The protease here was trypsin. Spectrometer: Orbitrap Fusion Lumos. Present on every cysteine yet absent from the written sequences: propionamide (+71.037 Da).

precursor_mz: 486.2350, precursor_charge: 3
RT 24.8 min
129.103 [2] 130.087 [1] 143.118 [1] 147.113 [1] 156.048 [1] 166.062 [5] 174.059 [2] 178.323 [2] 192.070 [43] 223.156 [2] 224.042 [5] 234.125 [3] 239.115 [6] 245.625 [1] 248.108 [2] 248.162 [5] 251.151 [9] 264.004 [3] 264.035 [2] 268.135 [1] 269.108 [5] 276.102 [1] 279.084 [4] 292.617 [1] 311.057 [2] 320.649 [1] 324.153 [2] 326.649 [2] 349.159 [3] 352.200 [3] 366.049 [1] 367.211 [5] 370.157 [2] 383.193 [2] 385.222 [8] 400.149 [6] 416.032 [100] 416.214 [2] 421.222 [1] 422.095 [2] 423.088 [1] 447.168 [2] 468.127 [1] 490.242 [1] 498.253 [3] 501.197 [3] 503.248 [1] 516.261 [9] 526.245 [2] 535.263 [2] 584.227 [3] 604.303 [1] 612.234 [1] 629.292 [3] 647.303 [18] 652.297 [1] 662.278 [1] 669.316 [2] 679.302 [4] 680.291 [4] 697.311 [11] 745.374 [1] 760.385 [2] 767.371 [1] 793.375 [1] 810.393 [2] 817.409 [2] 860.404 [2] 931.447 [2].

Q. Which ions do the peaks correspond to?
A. 147.113 -> y1 +K; 248.162 -> y2 +T; 385.222 -> y3 +H; 516.261 -> y4 +M; 647.303 -> y5 +M; 324.153 -> y5(2+); 760.385 -> y6 +L; 817.409 -> y7 +G; 931.447 -> y8 +N; 251.151 -> b2 +IH; 352.200 -> b3 +T; 526.245 -> b4 +C; 320.649 -> b5(2+) +N; 697.311 -> b6 +G; 349.159 -> b6(2+); 810.393 -> b7 +L; 129.103 -> y1-18; 130.087 -> y1-17; 367.211 -> y3-18; 498.253 -> y4-18; 629.292 -> y5-18; 679.302 -> b6-18; 680.291 -> b6-17; 793.375 -> b7-17; 223.156 -> a2; 669.316 -> a6; 370.157 -> internal-MHT; 400.149 -> internal-MMH; 447.168 -> internal-TCNG; 501.197 -> internal-MMHT

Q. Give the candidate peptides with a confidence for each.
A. IHTCNGLMMHTK
Estimated confidence: firm, 99%